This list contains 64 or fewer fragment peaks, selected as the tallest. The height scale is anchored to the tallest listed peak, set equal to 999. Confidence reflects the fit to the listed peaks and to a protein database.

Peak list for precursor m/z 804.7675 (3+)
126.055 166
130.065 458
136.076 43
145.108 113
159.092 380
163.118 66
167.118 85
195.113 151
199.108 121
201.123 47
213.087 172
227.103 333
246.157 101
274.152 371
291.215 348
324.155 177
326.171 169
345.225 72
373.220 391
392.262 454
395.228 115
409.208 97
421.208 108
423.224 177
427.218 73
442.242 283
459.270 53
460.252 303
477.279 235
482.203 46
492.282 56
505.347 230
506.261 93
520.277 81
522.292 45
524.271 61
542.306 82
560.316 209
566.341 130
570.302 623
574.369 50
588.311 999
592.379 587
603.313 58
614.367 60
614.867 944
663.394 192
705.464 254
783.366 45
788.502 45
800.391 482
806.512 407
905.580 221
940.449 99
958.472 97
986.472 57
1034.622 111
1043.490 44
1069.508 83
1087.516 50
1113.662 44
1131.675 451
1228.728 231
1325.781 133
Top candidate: (+144.10)-EVSQPDWTPPPEVTLSLTK(+144.10), 0.99
Monoisotopic mass: 2411.2828 Da; Share of listed intensity explained: 86%; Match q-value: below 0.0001; Taxon: Mus musculus
Marked peaks: y1 291.215; y2 392.262; y3 505.347; y4 592.379; y5 705.464; y6 806.512; y7 905.580; y8 1034.622; y9 1131.675; y9(2+) 566.341; y10 1228.728; y10(2+) 614.867; y11 1325.781; y11(2+) 663.394; b1 274.152; b2 373.220; b3 460.252; b4 588.311; b6 800.391; b7 986.472; b8 1087.516; y4-H2O 574.369; y6-H2O 788.502; y9-H2O 1113.662; b3-H2O 442.242; b4-H2O 570.302; b6-NH3 783.366; b8-H2O 1069.508; a1 246.157; a2 345.225; a4 560.316; a7 958.472; int. PP-CO 167.118; int. PP 195.113; int. TP 199.108; int. VT 201.123; int. PD 213.087; int. PE 227.103; int. PPE 324.155; int. PEV 326.171; int. PPPE 421.208; int. PPEV 423.224; int. PEVT 427.218; int. PPPEV 520.277; int. PPEVT 524.271; W immonium 159.092; tag ion 145.108

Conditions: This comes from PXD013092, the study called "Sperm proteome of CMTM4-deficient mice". In terms of species, the sample is from Mus musculus. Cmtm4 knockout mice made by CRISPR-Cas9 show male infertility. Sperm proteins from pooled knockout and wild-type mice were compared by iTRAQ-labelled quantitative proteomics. Experimental condition: material: sperm; itraq mix: Cmtm4 knockout and wild type. enzyme=trypsin. The spectra were recorded on Q Exactive.